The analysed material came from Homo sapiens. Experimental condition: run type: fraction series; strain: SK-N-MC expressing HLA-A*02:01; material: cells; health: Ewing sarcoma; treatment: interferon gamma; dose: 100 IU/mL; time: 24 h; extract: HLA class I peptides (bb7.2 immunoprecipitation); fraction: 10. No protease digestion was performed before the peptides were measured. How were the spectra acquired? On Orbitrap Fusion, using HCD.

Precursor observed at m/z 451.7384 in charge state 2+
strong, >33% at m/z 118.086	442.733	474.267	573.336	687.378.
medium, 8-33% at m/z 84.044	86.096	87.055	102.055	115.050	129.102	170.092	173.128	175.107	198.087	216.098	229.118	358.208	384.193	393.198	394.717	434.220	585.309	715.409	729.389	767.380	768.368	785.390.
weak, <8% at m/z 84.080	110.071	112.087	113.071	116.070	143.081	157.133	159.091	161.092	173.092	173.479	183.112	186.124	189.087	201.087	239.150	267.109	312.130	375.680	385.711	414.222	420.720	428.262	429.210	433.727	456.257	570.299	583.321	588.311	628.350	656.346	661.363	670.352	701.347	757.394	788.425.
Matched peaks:
118.086,y1
474.267,y4
573.336,y5
687.378,y6
788.425,y7
394.717,y7++
115.050,b2
216.098,b3
429.210,b5
585.309,b6
656.346,b7
785.390,b8
393.198,b8++
229.118,y2-H2O
456.257,y4-H2O
670.352,y6-NH3
385.711,y7-H2O++
414.222,y8-H2O++
198.087,b3-H2O
312.130,b4-H2O
767.380,b8-H2O
768.368,b8-NH3
384.193,b8-H2O++
87.055,a2
628.350,a7
757.394,a8
442.733,precursor-H2O++
173.092,internal-AE-CO
201.087,internal-AE
84.044,Imm-E-H2O
102.055,Imm-E
112.087,Imm-R-NH3
Peptide: GGTNVRAEV 0.99
Modifications: none
Chemical formula: C36H63N13O14
Error: +0.6 ppm
Intensity explained: 67%
Cleavages seen: 7 of 8
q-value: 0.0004
Protein's organism: Homo sapiens
Measured neutral mass: 901.462 Da
Residues the ladder does not order: none